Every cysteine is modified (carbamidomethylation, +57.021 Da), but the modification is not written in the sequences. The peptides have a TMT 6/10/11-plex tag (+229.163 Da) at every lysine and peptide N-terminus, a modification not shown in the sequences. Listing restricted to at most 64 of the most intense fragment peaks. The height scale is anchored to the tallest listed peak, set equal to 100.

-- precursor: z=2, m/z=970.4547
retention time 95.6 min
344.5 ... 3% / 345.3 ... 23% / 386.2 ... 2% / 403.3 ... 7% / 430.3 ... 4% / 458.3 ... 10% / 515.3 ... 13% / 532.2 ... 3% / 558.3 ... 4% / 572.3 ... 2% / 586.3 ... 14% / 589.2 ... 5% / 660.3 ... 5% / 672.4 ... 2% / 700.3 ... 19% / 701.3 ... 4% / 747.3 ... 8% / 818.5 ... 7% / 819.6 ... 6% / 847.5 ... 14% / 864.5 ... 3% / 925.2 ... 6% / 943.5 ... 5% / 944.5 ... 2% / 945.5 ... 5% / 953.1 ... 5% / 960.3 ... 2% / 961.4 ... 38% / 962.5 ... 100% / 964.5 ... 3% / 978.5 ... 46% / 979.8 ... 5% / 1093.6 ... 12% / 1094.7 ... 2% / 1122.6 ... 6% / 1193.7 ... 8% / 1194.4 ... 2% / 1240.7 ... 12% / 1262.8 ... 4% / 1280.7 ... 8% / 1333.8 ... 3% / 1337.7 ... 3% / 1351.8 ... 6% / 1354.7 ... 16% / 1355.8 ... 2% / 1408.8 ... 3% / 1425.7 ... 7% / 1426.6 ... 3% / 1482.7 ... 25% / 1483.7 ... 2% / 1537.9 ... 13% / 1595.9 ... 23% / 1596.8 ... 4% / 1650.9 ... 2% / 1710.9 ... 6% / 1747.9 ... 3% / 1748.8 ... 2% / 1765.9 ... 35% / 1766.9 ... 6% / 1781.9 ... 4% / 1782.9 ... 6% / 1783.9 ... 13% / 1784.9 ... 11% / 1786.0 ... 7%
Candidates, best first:
1. DLGANFDCASAGEIDR [0.99]
Chemical formula: C77[13C]4H127N22[15N]O30S | Monoisotopic mass: 1938.8944 Da | Precursor error: +0.2 ppm | Matched intensity: 85% | Source protein: ornithine decarboxylase (PAPYR_3716, A0ABQ8UPN6) | Taxon: Paratrimastix pyriformis | Measured neutral mass: 1938.895 Da | Order taken from the database: none
Fragment assignments: b1 (345.3) | y3-NH3 (386.2) | y3 (403.3) | a2 (430.3) | b2 (458.3) | b3 or y4-NH3 (515.3) | y4 (532.2) | y5-NH3 (572.3) | b4 (586.3) | y5 (589.2) | y6 (660.3) | a5 (672.4) | b5 (700.3) | b5 iso1 (701.3) | y7 (747.3) | y8 (818.5) | b6 (847.5) | b7-NH3 (945.5) | precursor-H2O^2 (961.4) | b7 (962.5) | y9 (978.5) | y10 (1093.6) | y10 iso1 (1094.7) | b8 (1122.6) | b9 (1193.7) | y11 (1240.7) | b10-H2O (1262.8) | b10 (1280.7) | b11-H2O (1333.8) | y12-NH3 (1337.7) | b11 (1351.8) | y12 (1354.7) | y12 iso1 (1355.8) | y13 (1425.7) | y13 iso1 (1426.6) | y14 (1482.7) | y14 iso1 (1483.7) | b13 (1537.9) | y15 (1595.9) | y15 iso1 (1596.8) | b14 (1650.9) | b15-H2O (1747.9) | b15 (1765.9) | b15 iso1 (1766.9)

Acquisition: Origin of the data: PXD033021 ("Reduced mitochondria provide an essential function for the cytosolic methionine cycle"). Taxon: Paratrimastix pyriformis. Sample conditions: material: cells; tmt channels: differential centrifugation subcellular fractions (LOPIT). Peptides were generated by digestion with trypsin. Instrument: Orbitrap Fusion; fragmentation: CID. Fragments were measured at unit resolution, so match them within 0.5 m/z.